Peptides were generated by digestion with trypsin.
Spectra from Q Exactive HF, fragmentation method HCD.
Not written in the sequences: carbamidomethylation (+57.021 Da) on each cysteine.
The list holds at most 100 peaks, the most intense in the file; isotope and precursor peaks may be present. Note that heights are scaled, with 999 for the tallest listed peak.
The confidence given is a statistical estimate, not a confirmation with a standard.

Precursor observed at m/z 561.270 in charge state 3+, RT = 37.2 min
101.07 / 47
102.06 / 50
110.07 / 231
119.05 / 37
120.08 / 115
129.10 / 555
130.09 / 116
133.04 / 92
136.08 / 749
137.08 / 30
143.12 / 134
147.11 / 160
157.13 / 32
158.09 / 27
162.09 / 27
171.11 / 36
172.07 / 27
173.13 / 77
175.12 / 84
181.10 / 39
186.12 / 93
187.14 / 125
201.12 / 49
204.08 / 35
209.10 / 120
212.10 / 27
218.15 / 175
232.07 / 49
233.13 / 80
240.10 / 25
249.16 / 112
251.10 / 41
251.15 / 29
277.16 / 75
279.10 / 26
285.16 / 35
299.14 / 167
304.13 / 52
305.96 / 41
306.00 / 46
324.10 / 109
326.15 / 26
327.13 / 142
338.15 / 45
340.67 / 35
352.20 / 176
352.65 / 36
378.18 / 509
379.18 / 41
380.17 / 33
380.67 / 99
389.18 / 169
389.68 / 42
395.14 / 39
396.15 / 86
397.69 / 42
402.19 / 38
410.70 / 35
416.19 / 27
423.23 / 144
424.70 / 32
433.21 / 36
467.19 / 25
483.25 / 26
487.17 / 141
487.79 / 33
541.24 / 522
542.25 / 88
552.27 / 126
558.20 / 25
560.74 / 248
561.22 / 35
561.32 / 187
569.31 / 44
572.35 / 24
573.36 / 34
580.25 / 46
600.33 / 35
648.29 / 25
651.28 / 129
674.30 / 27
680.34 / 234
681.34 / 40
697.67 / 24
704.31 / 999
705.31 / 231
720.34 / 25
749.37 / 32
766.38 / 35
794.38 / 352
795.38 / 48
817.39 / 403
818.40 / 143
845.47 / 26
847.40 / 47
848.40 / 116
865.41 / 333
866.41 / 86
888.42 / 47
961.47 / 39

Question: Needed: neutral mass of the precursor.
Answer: 1680.788 Da. Working: subtract the proton mass 1.00728 from the m/z, then multiply by 3.

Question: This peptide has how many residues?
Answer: 14 amino acid residues.

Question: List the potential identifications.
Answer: TIHAEQNALYYCAK
How sure: 99%

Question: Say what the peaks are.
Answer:
101.07  imm(Q)
102.06  imm(E)
110.07  imm(H)
129.10  y1-H2O
130.09  y1-NH3
133.04  imm(C(cam))
136.08  imm(Y)
137.08  imm(Y) isotope
147.11  y1
187.14  a2
201.12  y2-NH3
204.08  int(CA-CO)
209.10  int(HA)
218.15  y2
232.07  int(CA)
249.16  int(LY-CO)
251.15  int(IH)
277.16  int(LY)
299.14  int(YY-CO)
324.10  int(YC)
327.13  int(YY)
338.15  int(HAE)
340.67  b6^2
352.20  b3
352.65  y5^2
378.18  y3
379.18  y3 isotope
389.18  b7-NH3^2
389.68  b7-NH3^2 isotope
395.14  int(YCA)
397.69  b7^2
423.23  b4
424.70  b8-NH3^2
433.21  b8^2
487.17  int(YYC)
541.24  y4
542.25  y4 isotope
552.27  b5
680.34  b6
681.34  b6 isotope
704.31  y5
705.31  y5 isotope
766.38  a7
794.38  b7
795.38  b7 isotope
817.39  y6
818.40  y6 isotope
847.40  b8-H2O
848.40  b8-NH3
865.41  b8
866.41  b8 isotope
888.42  y7
961.47  b9-NH3

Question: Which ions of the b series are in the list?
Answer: b3, b4, b5, b6, b7 and b8.

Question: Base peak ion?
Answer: It is y5 at m/z 704.31: the last 5 residues (YYCAK), charge 1+.

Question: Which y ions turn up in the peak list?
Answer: y1, y2, y3, y4, y5, y6 and y7.

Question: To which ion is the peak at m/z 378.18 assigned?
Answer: Ion y3 is the peak at m/z 378.18: the last 3 residues (CAK), charge 1+.